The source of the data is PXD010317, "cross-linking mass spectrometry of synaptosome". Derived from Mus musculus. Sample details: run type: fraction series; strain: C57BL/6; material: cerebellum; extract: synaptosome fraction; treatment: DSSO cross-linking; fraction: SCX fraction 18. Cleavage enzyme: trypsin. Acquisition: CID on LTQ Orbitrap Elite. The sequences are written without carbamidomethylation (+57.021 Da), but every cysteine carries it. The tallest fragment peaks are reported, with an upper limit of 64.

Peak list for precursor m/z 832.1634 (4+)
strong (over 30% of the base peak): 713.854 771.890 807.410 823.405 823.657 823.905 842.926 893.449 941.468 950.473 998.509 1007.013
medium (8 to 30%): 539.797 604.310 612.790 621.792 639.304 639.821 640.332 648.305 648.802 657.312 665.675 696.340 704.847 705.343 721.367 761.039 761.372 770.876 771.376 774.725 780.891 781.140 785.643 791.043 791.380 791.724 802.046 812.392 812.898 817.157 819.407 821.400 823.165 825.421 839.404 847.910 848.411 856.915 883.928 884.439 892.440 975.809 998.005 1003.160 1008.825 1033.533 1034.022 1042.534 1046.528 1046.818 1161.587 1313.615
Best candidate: STLTYQRN[Deamidated]NYALNTAATYAEPYRPVQYR (prob. 0.50); alternatively STLTYQRNN[Deamidated]YALNTAATYAEPYRPVQYR (prob. 0.25); alternatively STLTYQ[Deamidated]RNNYALNTAATYAEPYRPVQYR (prob. 0.10)
Too few site-determining ions to place the modification firmly.
Peak annotations for the first candidate:
- y_8^2, 539.797
- y_9^2, 604.310
- y_11^2, 721.367
- y_12^2, 771.890
- y_13^2, 807.410
- y_14^2, 842.926
- y_15^2, 893.449
- y_16^2, 950.473
- y_17^2, 1007.013
- y_18^2, 1042.534
- y_25^3, 1008.825
- y_26^3, 1046.528
- b_10^2, 621.792
- b_11, 1313.615
- b_11^2, 657.312
- b_12^2, 713.854
- b_13^2, 770.876
- b_14^2, 821.400
- b_15^2, 856.915
- b_16^2, 892.440
- y_15-H2O^2, 884.439
- y_16-H2O^2, 941.468
- y_17-H2O^2, 998.005
- y_17-NH3^2, 998.509
- y_18-H2O^2, 1033.533
- y_18-NH3^2, 1034.022
- b_10-H2O^2, 612.790
- b_11-H2O^2, 648.305
- b_11-NH3^2, 648.802
- b_12-H2O^2, 704.847
- b_12-NH3^2, 705.343
- b_14-H2O^2, 812.392
- b_15-H2O^2, 847.910
- b_15-NH3^2, 848.411
- b_16-NH3^2, 883.928
- b_13^2 iso1, 771.376
- b_14-H2O^2 iso1, 812.898